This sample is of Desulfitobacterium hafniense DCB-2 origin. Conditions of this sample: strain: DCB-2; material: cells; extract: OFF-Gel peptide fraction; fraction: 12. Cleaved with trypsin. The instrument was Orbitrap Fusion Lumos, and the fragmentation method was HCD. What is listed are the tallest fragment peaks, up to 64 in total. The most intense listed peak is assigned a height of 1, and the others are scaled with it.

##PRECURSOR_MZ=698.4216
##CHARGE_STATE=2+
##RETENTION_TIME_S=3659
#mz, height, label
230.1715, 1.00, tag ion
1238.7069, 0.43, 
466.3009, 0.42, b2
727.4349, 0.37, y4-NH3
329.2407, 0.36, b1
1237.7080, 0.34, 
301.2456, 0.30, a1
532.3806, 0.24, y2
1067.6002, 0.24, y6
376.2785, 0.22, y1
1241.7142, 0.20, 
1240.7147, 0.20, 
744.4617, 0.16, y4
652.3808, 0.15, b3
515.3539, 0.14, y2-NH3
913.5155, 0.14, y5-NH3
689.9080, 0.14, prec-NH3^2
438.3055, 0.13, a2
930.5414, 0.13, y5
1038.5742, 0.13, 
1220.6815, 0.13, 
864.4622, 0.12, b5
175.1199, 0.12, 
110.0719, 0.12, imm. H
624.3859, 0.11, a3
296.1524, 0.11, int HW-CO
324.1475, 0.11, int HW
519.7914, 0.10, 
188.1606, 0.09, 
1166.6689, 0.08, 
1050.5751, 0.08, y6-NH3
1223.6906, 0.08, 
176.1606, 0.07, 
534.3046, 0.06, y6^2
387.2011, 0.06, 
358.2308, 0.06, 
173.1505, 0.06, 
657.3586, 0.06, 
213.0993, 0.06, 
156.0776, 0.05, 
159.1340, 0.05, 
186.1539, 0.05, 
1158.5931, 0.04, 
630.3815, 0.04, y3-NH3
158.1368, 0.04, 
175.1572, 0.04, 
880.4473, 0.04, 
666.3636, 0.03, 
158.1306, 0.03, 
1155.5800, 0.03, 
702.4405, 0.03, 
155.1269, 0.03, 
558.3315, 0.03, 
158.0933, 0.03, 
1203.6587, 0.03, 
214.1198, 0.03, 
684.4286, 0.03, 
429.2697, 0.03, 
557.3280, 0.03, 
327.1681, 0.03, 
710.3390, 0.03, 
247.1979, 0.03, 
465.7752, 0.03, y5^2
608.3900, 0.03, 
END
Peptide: (tmt)-VHWPDRK(tmt)
ID confidence: 98%
Modifications: a TMT 6/10/11-plex tag on the N-terminus and a TMT 6/10/11-plex tag on K7; Chemical formula: C59[13C]8H104N16[15N]2O14; Share of listed intensity explained: 62%; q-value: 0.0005; Protein: Protein translocase subunit SecE (secE, B8G1U8); Position in protein: 30-36; Precursor neutral mass: 1394.829 Da; Residues whose order the peaks leave open: P4-D5